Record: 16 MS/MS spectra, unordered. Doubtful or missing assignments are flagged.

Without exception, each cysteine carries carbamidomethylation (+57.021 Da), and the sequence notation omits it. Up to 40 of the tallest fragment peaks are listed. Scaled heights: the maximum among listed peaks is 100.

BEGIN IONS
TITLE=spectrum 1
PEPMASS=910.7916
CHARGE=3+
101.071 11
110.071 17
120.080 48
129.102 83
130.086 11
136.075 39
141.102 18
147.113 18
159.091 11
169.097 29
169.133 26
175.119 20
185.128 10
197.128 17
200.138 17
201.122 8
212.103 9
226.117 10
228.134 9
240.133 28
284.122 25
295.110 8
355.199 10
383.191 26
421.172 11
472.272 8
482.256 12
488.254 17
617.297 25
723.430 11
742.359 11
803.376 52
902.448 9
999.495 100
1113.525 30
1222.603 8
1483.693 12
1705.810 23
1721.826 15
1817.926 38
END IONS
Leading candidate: KLPADVVFM[+15.9949]QTPAAMNPVWEQNAR isolated at M+1
Probability: 0.85
Modifications: oxidation on M9
Assignments: 999.495 is y8; 803.376 is y6; 120.080 is F immonium; 1113.525 is y9; 169.097 is internal-PA; 240.133 is internal-PAA; 383.191 is internal-PADV; 617.297 is y5; 284.122 is internal-PAD; 175.119 is y1; 141.102 is internal-PA-CO; 488.254 is y4; 197.128 is b4-NH3^2; 482.256 is internal-PADVV; 1483.693 is y13; 723.430 is b7; 101.071 is Q immonium; 159.091 is W immonium; 742.359 is y13^2; 902.448 is y7; 212.103 is internal-NP; 295.110 is internal-FM[+15.9949]

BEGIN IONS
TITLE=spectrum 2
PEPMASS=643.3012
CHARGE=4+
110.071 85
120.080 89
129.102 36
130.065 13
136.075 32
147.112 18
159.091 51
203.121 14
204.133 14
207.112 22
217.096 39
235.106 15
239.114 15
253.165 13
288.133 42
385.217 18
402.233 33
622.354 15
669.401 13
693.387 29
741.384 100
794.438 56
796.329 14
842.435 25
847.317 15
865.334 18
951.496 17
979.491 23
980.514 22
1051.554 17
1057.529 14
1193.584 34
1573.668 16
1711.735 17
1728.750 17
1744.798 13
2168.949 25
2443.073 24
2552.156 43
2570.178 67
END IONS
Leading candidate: LRDIQDTHVDLLGNDYFDPTGK and a calcium ion in place of two protons (+37.947 Da), position not fixed by the fragments
Probability: 0.40
Assignments: 741.384 is b6; 120.080 is F immonium; 110.071 is H immonium; 2570.178 is prec; 129.102 is y1-H2O; 1193.584 is b10; 402.233 is y4; 136.075 is Y immonium; 2168.949 is b18; 842.435 is b7; 979.491 is b8; 865.334 is y7; 147.112 is y1; 385.217 is b3; 1728.750 is y15; 951.496 is a8; 1573.668 is y14-H2O; 239.114 is internal-TH; 204.133 is y2; 253.165 is b2-NH3

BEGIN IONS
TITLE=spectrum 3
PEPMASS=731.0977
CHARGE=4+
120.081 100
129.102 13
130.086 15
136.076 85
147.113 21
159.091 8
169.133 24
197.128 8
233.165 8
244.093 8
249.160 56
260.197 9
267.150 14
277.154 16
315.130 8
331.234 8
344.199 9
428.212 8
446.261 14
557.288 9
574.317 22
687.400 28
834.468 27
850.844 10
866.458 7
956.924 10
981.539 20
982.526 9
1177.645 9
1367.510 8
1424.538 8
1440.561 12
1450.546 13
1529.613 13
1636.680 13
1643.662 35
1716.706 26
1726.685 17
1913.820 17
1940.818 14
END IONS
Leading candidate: IYTEEGNWDLVGNNTPVFFIQDAIK with a calcium ion in place of two protons (+37.947 Da) (unlocalised)
Probability: 0.90
Assignments: 120.081 is F immonium; 136.076 is Y immonium; 249.160 is a2; 1643.662 is b14; 687.400 is y6; 834.468 is y7; 169.133 is internal-PV-CO; 574.317 is y5; 147.113 is y1; 981.539 is y8; 1726.685 is b15-H2O; 277.154 is b2; 130.086 is y1-NH3; 446.261 is y4; 1940.818 is b17; 1529.613 is b13; 129.102 is y1-H2O; 557.288 is y5-NH3; 344.199 is y6^2; 260.197 is y2; 1177.645 is y10; 315.130 is internal-QDA; 428.212 is internal-IQDA; 197.128 is internal-PV; 159.091 is W immonium; 331.234 is y3; 244.093 is internal-QD

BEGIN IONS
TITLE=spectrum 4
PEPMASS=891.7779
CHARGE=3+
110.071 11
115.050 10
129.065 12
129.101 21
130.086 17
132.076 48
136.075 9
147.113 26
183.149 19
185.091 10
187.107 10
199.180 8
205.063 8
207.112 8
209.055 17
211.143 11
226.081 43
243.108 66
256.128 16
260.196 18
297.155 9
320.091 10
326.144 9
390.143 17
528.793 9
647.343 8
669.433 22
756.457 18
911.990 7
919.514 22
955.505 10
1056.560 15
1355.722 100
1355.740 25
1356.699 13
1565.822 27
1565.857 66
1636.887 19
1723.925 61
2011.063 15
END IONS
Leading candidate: NQMGDNTSVSAPLPTTHYSPAQIIK isolated at M+3
Probability: 0.80
Runners-up: NQMGDN[+0.9840]TSVSAPLPTTHYSPAQIIK isolated at M+2 (0.15)
Assignments (best match): 243.108 is b2; 1565.857 is y14; 1723.925 is y16; 226.081 is b2-NH3; 147.113 is y1; 1355.740 is y12; 919.514 is y8; 669.433 is y6; 129.101 is y1-H2O; 1636.887 is y15; 183.149 is internal-PL-CO; 756.457 is y7; 260.196 is y2; 130.086 is y1-NH3; 256.128 is internal-SAP; 2011.063 is y19; 1056.560 is y9; 110.071 is H immonium; 211.143 is internal-PL; 187.107 is internal-SV; 955.505 is y18^2; 185.091 is internal-SP; 136.075 is Y immonium; 528.793 is y9^2; 297.155 is internal-PAQ; 647.343 is internal-PLPTTH; 911.990 is y17^2

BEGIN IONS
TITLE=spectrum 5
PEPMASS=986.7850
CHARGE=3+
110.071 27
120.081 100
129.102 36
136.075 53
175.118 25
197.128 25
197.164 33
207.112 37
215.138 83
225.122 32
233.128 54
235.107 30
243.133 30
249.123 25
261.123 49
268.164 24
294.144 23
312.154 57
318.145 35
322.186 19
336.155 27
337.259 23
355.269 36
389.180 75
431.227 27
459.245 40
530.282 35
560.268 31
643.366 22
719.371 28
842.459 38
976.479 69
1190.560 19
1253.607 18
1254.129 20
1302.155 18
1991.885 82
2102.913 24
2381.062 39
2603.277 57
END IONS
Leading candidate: ELSFTPYQPAAEEEYMNDAQLAHFR isolated at M+1
Probability: 0.90
Modifications: none
Assignments: 120.081 is F immonium; 215.138 is a2; 1991.885 is y17; 389.180 is internal-PYQ; 312.154 is b3-H2O; 233.128 is internal-PY-CO; 136.075 is Y immonium; 261.123 is internal-PY; 459.245 is y3; 842.459 is y7; 207.112 is internal-SF-CO; 530.282 is y4; 318.145 is internal-SFT-H2O; 225.122 is b2-H2O; 560.268 is b5-H2O; 235.107 is internal-SF; 243.133 is b2; 336.155 is internal-SFT; 110.071 is H immonium; 175.118 is y1; 249.123 is internal-FT; 2102.913 is y18-NH3; 643.366 is y5; 322.186 is y2

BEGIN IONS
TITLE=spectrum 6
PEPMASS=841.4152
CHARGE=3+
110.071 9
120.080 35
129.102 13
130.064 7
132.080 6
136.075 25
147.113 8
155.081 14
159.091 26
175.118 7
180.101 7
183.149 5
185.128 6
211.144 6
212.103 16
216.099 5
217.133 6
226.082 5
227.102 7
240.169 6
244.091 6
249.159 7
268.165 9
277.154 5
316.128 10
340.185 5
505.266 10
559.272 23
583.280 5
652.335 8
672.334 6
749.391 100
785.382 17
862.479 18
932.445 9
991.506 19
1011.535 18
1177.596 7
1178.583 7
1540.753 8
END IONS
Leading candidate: IM[+15.9949]GCSGLVNEPGLWELPFGTTAR isolated at M+1
Probability: 0.55
Runners-up: IMGCSGLVNEP[+15.9949]GLWELPFGTTAR isolated at M+1 (0.30)
Assignments (best match): 749.391 is y7; 120.080 is F immonium; 159.091 is W immonium; 991.506 is y9; 862.479 is y8; 155.081 is internal-PG; 316.128 is internal-WE; 505.266 is y5; 268.165 is internal-PGL; 652.335 is y6; 175.118 is y1; 227.102 is internal-EP; 1177.596 is y10; 244.091 is internal-NE; 211.144 is internal-LP; 183.149 is internal-LP-CO; 226.082 is internal-NE-H2O; 583.280 is internal-PGLWE; 340.185 is internal-ELP; 216.099 is internal-NE-CO

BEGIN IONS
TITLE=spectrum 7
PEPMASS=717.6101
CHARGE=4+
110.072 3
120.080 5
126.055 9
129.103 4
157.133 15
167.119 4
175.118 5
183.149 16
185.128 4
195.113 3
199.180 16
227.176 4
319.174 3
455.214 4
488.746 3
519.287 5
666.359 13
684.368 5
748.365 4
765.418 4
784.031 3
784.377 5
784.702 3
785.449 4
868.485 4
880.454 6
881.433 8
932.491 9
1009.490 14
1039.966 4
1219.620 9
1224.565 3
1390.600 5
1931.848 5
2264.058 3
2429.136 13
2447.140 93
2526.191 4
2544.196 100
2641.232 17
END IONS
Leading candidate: no confident match

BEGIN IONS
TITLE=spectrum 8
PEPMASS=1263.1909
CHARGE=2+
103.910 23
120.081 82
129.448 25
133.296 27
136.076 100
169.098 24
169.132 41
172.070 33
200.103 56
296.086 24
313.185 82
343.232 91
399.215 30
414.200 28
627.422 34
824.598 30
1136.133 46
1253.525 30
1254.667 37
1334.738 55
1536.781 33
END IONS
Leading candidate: unknown

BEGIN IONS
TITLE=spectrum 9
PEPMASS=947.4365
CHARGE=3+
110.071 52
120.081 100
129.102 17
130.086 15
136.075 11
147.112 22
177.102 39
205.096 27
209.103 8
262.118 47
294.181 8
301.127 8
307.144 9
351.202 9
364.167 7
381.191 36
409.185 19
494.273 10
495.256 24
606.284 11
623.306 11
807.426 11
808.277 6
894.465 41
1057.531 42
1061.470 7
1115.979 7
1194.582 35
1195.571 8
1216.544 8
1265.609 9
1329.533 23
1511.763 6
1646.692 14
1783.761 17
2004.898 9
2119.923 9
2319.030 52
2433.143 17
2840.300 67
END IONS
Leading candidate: GFGFIAQDNGGQDVFAHYSAIQGSGFK + a sodium ion in place of a proton (+21.982 Da) (site open)
Probability: 0.90
Assignments: 120.081 is F immonium; 2840.300 is prec; 2319.030 is y22; 110.071 is H immonium; 262.118 is b3; 1057.531 is y10; 894.465 is y9; 177.102 is a2; 381.191 is a4; 1194.582 is y11; 205.096 is b2; 495.256 is y5; 1329.533 is b13; 147.112 is y1; 409.185 is b4; 1783.761 is b17; 129.102 is y1-H2O; 130.086 is y1-NH3; 1646.692 is b16; 136.075 is Y immonium; 807.426 is y8; 623.306 is y6; 606.284 is y6-NH3; 1265.609 is y12; 2004.898 is y19; 351.202 is y3; 2119.923 is y20; 301.127 is internal-HY; 209.103 is internal-AH; 294.181 is y2; 1216.544 is y23^2; 1115.979 is y21-NH3^2; 1511.763 is y14

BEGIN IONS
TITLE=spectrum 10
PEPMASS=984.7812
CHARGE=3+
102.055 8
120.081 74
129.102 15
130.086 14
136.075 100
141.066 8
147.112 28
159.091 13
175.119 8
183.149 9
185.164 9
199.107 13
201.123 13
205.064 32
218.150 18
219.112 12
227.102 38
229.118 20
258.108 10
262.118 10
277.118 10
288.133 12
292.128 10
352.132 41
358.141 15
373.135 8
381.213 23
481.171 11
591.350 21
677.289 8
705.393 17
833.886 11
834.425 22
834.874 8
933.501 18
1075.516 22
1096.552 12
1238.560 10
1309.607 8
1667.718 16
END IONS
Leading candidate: M[+15.9949]GFETLVEAGYAPEMAYFECLHELK isolated at M+1
Probability: 0.90
Modifications: oxidation on M1
Assignments: 136.075 is Y immonium; 120.081 is F immonium; 352.132 is b3; 227.102 is internal-PE; 205.064 is b2; 147.112 is y1; 1075.516 is y8; 229.118 is internal-VE; 358.141 is internal-PEM; 129.102 is y1-H2O; 130.086 is y1-NH3; 199.107 is internal-PE-CO; 201.123 is internal-VE-CO; 288.133 is b3-CH4SO; 833.886 is y13^2; 481.171 is b4; 292.128 is internal-AGY; 258.108 is internal-EAG; 277.118 is internal-FE; 1309.607 is y10; 141.066 is b2-CH4SO; 677.289 is b6-H2O; 102.055 is E immonium

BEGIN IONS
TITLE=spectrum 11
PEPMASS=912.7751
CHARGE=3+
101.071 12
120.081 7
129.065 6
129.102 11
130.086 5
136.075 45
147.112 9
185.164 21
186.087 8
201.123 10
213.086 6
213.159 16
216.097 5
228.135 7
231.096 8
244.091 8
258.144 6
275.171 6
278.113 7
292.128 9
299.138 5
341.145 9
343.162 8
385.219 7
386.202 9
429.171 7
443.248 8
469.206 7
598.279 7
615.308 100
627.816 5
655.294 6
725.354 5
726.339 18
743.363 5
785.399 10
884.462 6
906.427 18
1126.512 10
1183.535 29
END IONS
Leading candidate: IVAELN[+0.9840]DVQGQGVDIGGYYQPDQQK isolated at M+1
Probability: 0.60
Runners-up: IVAELNDVQ[+0.9840]GQGVDIGGYYQPDQQK isolated at M+1 (0.15); IVAELNDVQGQ[+0.9840]GVDIGGYYQPDQQK isolated at M+1 (0.10)
Assignments (best match): 615.308 is y5; 136.075 is Y immonium; 1183.535 is y10; 185.164 is a2; 906.427 is y7; 726.339 is y6-NH3; 213.159 is b2; 101.071 is Q immonium; 129.102 is y1-H2O; 1126.512 is y9; 147.112 is y1; 386.202 is y3-NH3; 341.145 is internal-QPD; 292.128 is internal-YQ; 343.162 is internal-DVQ; 244.091 is internal-DQ; 186.087 is internal-QG; 278.113 is internal-GGY; 469.206 is internal-QPDQ; 598.279 is y5-NH3; 385.219 is y3-H2O; 228.135 is internal-VQ; 258.144 is y2-NH3; 213.086 is internal-PD; 275.171 is y2; 725.354 is y6-H2O; 216.097 is internal-DQ-CO; 743.363 is y6; 130.086 is y1-NH3

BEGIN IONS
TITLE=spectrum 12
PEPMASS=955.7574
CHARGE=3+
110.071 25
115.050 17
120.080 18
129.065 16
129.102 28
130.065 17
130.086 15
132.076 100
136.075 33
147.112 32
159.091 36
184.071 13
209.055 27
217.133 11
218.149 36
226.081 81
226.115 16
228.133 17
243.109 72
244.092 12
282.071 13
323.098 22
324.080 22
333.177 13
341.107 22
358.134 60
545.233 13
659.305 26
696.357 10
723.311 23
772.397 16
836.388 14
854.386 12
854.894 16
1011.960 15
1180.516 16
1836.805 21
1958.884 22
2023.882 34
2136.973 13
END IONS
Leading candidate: NQDAGNELWEGGYLHTQDIGWM[+15.9949]DAK isolated at M+1
Probability: 0.90
Runners-up: NQDAGNELWEGGYLHTQDIGW[+15.9949]MDAK isolated at M+1 (0.05)
Modifications: oxidation on M22
Assignments (best match): 226.081 is b2-NH3; 243.109 is b2; 358.134 is b3; 159.091 is W immonium; 218.149 is y2; 136.075 is Y immonium; 147.112 is y1; 129.102 is y1-H2O; 659.305 is y11^2; 110.071 is H immonium; 723.311 is y6; 341.107 is b3-NH3; 1958.884 is y17-CH4SO; 1836.805 is y16; 115.050 is internal-GG; 772.397 is y7-CH4SO; 129.065 is internal-AG; 1180.516 is y10; 854.894 is y15^2 M+1; 1011.960 is y17^2; 130.086 is y1-NH3; 836.388 is y7; 333.177 is y3; 854.386 is y15^2; 244.092 is internal-QD

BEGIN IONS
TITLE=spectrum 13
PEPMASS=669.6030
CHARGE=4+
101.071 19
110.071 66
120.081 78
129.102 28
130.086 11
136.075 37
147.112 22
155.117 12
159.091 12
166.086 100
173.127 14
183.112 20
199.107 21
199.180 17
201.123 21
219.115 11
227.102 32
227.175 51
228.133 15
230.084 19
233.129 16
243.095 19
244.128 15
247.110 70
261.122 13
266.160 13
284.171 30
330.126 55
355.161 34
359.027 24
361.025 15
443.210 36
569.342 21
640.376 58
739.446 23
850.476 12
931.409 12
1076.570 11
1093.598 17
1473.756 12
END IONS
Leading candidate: VM[+15.9949]VGAIDVATHQIETPEQVAATLHK isolated at M+1
Probability: 0.90
Modifications: oxidation on M2
Assignments: 247.110 is b2; 110.071 is H immonium; 640.376 is y6; 355.161 is internal-PEQ; 284.171 is y2; 129.102 is y1-H2O; 739.446 is y7; 147.112 is y1; 569.342 is y5; 183.112 is b2-CH4SO; 101.071 is Q immonium; 1093.598 is y10; 244.128 is internal-AAT; 228.133 is internal-VGA; 266.160 is y2-H2O; 850.476 is y8-NH3; 219.115 is a2; 130.086 is y1-NH3; 1076.570 is y10-NH3

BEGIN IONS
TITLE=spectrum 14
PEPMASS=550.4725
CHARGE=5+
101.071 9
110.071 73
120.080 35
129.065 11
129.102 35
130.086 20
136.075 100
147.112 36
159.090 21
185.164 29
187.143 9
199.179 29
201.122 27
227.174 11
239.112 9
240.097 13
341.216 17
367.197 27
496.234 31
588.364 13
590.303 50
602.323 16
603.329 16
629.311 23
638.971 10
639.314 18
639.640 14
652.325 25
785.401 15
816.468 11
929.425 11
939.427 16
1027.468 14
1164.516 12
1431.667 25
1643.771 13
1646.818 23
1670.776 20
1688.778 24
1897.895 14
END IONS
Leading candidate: QQLTQHHGDHALTHTLNYGVEGYK isolated at M+1
Probability: 0.60
Assignments: 136.075 is Y immonium; 110.071 is H immonium; 147.112 is y1; 129.102 is y1-H2O; 496.234 is y4; 367.197 is y3; 652.325 is y6; 1688.778 is b15-NH3; 130.086 is y1-NH3; 1027.468 is b9-H2O; 240.097 is b2-NH3; 1164.516 is b10-H2O; 929.425 is y8; 239.112 is b2-H2O; 101.071 is a1

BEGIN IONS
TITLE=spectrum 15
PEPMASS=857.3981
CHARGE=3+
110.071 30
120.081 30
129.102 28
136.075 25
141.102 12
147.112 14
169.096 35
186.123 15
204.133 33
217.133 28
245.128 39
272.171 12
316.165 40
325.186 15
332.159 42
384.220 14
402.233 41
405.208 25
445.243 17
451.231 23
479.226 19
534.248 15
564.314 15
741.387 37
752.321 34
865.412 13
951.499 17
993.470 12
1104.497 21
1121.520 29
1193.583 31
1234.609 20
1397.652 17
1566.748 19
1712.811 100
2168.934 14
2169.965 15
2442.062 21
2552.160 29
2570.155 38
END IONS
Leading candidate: LRDIQDTHVDLLGNDYFDPTGK with a calcium ion in place of two protons (+37.947 Da); the site is not settled
Probability: 0.40
Assignments: 402.233 is y4; 2570.155 is prec; 741.387 is b6; 204.133 is y2; 1193.583 is b10; 110.071 is H immonium; 120.081 is F immonium; 129.102 is y1-H2O; 136.075 is Y immonium; 186.123 is y2-H2O; 2168.934 is b18; 384.220 is y4-H2O; 147.112 is y1

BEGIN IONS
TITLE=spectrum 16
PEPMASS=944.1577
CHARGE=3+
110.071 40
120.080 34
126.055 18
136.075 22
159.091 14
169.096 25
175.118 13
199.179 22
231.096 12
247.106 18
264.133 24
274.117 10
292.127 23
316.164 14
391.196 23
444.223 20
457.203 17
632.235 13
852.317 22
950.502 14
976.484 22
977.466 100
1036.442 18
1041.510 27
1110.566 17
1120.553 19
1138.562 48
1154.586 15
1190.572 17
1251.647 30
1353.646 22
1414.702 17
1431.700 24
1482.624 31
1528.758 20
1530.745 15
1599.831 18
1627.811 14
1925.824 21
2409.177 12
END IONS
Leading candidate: LIPPPSALFGFSHLYGGVPGGQ[+0.9840]AEYVR
Probability: 0.50
Assignments: 977.466 is y9; 110.071 is H immonium; 120.080 is F immonium; 292.127 is internal-GFS; 391.196 is internal-LYGG; 136.075 is Y immonium; 199.179 is a2; 1353.646 is y13; 1190.572 is y12; 175.118 is y1; 274.117 is internal-GFS-H2O

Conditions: Protease: trypsin. Acquisition was done on Q Exactive. The peak lists were processed by MaxQuant, which moves fragments of known charge to their 1+ m/z.